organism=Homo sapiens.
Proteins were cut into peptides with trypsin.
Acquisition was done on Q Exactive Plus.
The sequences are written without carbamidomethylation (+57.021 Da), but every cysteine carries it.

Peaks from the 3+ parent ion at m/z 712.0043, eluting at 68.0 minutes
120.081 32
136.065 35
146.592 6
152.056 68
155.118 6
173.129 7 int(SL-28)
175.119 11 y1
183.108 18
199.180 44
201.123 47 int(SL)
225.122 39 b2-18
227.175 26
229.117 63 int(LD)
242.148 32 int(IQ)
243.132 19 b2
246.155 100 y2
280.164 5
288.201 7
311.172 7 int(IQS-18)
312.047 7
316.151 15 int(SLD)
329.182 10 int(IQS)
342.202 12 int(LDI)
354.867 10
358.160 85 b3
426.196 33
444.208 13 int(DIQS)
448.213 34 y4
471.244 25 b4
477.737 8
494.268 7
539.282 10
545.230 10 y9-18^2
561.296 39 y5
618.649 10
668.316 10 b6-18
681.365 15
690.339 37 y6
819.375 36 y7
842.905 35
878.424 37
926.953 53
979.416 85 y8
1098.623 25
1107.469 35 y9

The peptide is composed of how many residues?
The peptide has 18 residues.

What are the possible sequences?
1. [Acetyl]-SLDIQSLDIQCEELSDAR, near certain, 99%

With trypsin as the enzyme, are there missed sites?
No site was missed.

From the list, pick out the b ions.
b2, b3 and b4.

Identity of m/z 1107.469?
Assignment for m/z 1107.469: y9, i.e. the last 9 residues (QCEELSDAR), charge 1+.

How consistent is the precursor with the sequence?
By calculation the m/z is 712.0038, which means an error of +0.7 ppm.